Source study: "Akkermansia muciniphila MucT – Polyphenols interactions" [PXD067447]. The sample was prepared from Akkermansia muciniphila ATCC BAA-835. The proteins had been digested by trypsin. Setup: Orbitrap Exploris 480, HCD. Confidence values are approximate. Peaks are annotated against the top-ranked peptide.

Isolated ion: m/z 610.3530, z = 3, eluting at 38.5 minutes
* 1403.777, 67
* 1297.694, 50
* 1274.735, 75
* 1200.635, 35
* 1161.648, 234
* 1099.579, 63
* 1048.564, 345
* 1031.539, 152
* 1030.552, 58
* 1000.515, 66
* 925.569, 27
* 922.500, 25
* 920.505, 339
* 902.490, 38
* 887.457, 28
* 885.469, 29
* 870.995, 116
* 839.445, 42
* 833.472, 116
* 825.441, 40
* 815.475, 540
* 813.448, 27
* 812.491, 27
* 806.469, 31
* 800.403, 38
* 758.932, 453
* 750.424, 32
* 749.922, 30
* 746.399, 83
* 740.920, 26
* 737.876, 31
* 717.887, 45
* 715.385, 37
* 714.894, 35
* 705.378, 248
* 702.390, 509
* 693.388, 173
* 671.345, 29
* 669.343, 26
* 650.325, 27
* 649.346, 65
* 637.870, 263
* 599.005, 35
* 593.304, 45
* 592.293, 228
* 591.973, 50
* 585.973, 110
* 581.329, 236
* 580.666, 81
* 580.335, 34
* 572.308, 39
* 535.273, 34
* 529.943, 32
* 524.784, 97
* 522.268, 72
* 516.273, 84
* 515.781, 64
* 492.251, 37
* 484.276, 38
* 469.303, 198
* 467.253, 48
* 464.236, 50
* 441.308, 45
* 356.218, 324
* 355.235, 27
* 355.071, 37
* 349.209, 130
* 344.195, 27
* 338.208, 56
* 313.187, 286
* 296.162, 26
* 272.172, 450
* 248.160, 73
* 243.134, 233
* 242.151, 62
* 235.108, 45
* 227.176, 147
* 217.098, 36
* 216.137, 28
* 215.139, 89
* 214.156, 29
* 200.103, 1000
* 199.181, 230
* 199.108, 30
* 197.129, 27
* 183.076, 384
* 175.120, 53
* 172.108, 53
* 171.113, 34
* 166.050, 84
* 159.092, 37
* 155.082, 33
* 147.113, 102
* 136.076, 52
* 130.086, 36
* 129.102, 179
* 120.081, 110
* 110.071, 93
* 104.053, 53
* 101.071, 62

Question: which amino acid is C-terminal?
Lysine (K)

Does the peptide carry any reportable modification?
No modification to report.

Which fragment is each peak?
101.071 (Imm-Q), 129.102 (y1-H2O), 130.086 (y1-NH3), 147.113 (y1), 171.113 (int(LG)), 172.108 (a2), 183.076 (b2-NH3), 199.181 (int(LI-CO)), 200.103 (b2), 214.156 (int(QL-CO)), 215.139 (int(IE-CO)), 227.176 (int(LI)), 242.151 (int(QL)), 243.134 (int(IE)), 248.160 (y2), 296.162 (b3-NH3), 313.187 (b3), 338.208 (int(LIE-H2O)), 344.195 (int(QSK)), 349.209 (y3), 355.235 (int(QLI)), 356.218 (int(LIE)), 464.236 (y4), 469.303 (int(LIEL)), 484.276 (int(QLIE)), 515.781 (y10-H2O²⁺), 516.273 (y10-NH3²⁺), 524.784 (y10²⁺), 535.273 (y5), 581.329 (y11²⁺), 592.293 (y6), 637.870 (y12²⁺), 693.388 (y13-H2O²⁺), 702.390 (y13²⁺), 705.378 (y7), 740.920 (b14²⁺), 749.922 (y14-H2O²⁺), 750.424 (y14-NH3²⁺), 758.932 (y14²⁺), 806.469 (y15-H2O²⁺), 815.475 (y15²⁺), 833.472 (y8), 870.995 (y16-NH3²⁺), 902.490 (y9-H2O), 920.505 (y9), 1030.552 (y10-H2O), 1031.539 (y10-NH3), 1048.564 (y10), 1161.648 (y11), 1274.735 (y12), 1403.777 (y13)

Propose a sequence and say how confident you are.
AQLIELIQSKLGADTTK - near certain, 99%

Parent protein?
Histone family protein DNA-binding protein (Amuc_1896, B2UNJ4), residues 4 to 20.

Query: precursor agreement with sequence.
Calculation gives m/z 610.3508, hence an error of +3.6 ppm.

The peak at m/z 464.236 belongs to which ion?
Identity of m/z 464.236: y4 - the last 4 residues (DTTK), charge 1+.

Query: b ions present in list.
b2, b3 and b14.